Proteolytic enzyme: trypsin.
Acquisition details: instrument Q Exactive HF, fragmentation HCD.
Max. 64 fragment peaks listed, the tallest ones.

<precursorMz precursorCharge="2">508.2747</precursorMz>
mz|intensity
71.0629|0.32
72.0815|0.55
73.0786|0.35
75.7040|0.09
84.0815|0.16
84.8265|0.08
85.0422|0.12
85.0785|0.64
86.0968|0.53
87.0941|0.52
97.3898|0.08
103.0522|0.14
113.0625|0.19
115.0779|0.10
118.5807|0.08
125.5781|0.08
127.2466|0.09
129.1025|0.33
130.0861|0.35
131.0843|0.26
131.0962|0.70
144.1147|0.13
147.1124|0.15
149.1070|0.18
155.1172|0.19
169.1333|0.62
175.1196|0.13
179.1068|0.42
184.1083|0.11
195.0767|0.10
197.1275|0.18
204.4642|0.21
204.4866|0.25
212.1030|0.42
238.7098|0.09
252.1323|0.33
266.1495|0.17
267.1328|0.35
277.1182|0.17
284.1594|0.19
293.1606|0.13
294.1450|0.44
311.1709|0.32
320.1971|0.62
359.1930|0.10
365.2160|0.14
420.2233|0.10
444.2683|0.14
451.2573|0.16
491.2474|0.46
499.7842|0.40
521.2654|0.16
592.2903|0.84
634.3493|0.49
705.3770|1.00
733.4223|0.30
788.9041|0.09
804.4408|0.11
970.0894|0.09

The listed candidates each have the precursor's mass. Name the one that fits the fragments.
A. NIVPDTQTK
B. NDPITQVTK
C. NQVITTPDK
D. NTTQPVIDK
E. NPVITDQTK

E, which is NPVITDQTK. How many b and y ions does each candidate match? 3 for A, 2 for B, 3 for C, 2 for D and 8 for E.

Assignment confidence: 0.99
Fragment ions: {"72.0815": "V immonium", "84.0815": "K-NH3 immonium", "86.0968": "L/I immonium", "129.1025": "y1-H2O", "130.0861": "y1-NH3", "147.1124": "y1", "184.1083": "a2", "195.0767": "b2-NH3", "212.1030": "b2", "293.1606": "b3-H2O", "294.1450": "b3-NH3", "311.1709": "b3", "359.1930": "y3-NH3", "451.2573": "y8^2", "491.2474": "y4", "592.2903": "y5", "705.3770": "y6", "804.4408": "y7"}